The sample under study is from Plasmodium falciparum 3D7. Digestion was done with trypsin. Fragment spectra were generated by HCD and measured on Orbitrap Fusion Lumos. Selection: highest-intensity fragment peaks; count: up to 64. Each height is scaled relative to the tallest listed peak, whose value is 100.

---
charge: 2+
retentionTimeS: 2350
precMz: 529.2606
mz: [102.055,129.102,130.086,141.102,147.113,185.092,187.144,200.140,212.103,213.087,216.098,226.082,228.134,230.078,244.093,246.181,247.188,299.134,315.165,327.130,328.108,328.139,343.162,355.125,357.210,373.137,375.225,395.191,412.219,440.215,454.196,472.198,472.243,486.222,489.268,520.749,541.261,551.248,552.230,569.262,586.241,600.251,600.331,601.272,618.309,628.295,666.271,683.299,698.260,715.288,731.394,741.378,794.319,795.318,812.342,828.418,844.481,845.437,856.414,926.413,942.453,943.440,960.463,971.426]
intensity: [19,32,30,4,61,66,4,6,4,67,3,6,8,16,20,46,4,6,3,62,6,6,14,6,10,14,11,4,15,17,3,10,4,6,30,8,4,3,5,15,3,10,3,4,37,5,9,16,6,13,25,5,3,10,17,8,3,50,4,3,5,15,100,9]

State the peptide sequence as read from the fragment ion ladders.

Precursor m/z = 529.2606, charge = 2+, neutral mass = 1056.507 Da.

From the C-terminus, the y series, with water plus one proton (19.018) as its origin:
y1 147.113: +128.095 = K
y2 246.181: +99.068 = V
y3 375.225: +129.044 = E
y4 489.268: +114.043 = N
y5 618.309: +129.041 = E
y6 731.394: +113.085 = L/I
y7 845.437: +114.043 = N
y8 960.463: +115.026 = D
Taking the last y ion from MH+ leaves 97.05 = P

Series: b; read from: N-terminus; start: a proton (1.007):
b2 213.087: +212.080 = tentatively D + P, order unknown
b3 327.130: +114.043 = N
b4 440.215: +113.085 = L/I
b5 569.262: +129.047 = E
b6 683.299: +114.037 = N
b7 812.342: +129.043 = E
MH+ minus water minus the last b ion: 227.16 = tentatively K + V, order unknown

PDNLENEVK, calculated mass 1056.509 Da, is the peptide that was matched. The ladders do not distinguish L from I.

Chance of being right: 0.99
What each peak is:
| m/z | ion |
|---|---|
| 147.113 | y1+ |
| 246.181 | y2+ |
| 375.225 | y3+ |
| 489.268 | y4+ |
| 618.309 | y5+ |
| 731.394 | y6+ |
| 845.437 | y7+ |
| 960.463 | y8+ |
| 213.087 | b2+ |
| 327.130 | b3+ |
| 440.215 | b4+ |
| 569.262 | b5+ |
| 683.299 | b6+ |
| 812.342 | b7+ |
| 129.102 | y1-H2O+ |
| 130.086 | y1-NH3+ |
| 357.210 | y3-H2O+ |
| 472.243 | y4-NH3+ |
| 828.418 | y7-NH3+ |
| 942.453 | y8-H2O+ |
| 943.440 | y8-NH3+ |
| 551.248 | b5-H2O+ |
| 552.230 | b5-NH3+ |
| 666.271 | b6-NH3+ |
| 795.318 | b7-NH3+ |
| 185.092 | a2+ |
| 299.134 | a3+ |
| 412.219 | a4+ |
| 541.261 | a5+ |
| 520.749 | p-NH3++ |
| 200.140 | int(NL-CO) |
| 216.098 | int(EN-CO) |
| 226.082 | int(EN-H2O) |
| 228.134 | int(NL) |
| 230.078 | int(DN) |
| 244.093 | int(EN) |
| 343.162 | int(DNL) |
| 355.125 | int(ENE-H2O) |
| 373.137 | int(ENE) |
| 486.222 | int(LENE) |
| 102.055 | E immonium |